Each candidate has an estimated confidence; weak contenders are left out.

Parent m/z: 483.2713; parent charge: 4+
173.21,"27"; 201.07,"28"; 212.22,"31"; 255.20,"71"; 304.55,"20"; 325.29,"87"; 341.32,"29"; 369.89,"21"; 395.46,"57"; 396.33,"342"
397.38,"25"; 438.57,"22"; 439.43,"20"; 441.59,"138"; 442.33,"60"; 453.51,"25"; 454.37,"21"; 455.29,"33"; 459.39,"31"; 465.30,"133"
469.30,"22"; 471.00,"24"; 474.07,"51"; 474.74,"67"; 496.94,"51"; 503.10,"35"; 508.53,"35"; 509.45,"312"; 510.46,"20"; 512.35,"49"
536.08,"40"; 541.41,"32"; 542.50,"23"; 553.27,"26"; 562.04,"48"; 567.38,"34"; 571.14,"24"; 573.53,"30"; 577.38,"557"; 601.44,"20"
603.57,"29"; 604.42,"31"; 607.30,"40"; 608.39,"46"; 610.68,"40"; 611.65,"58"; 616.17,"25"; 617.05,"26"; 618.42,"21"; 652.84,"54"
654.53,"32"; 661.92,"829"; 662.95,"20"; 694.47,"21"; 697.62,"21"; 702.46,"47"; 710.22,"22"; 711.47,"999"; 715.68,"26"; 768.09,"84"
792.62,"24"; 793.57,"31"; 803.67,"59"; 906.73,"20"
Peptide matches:
#1 TVLDHLK[Label:13C(6)15N(2)]DGGYDVIAIGK[Label:13C(6)15N(2)] [99%]
PTMs: a heavy SILAC label on K7 and a heavy SILAC label on K18
Chemical formula: C74[13C]12H140N18[15N]4O27
Calculated monoisotopic mass: 1929.0542 Da
Cleavages seen: 6 of 17
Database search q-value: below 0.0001
From protein: Phosphopentomutase (deoB, A6QDC3)
Position in protein: 223-240
Species: Staphylococcus aureus
Order taken from the database: T1-V2, L3-D12, G17-K18
Fragment ions:
173.21	a(2)
201.07	b(2)
212.22	y(2)
325.29	y(3)
396.33	y(4)
397.38	y(4) 13C
441.59	b(12)^3
509.45	y(5)
510.46	y(5) 13C
577.38	y(16)^3
608.39	y(6)
661.92	b(12)^2
711.47	b(13)^2
768.09	b(14)^2

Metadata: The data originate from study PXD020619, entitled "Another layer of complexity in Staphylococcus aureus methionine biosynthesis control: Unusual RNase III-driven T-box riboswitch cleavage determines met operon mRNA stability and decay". Sample source (organism): Staphylococcus aureus subsp. aureus str. Newman. Proteins were subjected to digestion with trypsin. Peptide fragmentation: CID. The fragment scans are low resolution (about ±0.5 m/z).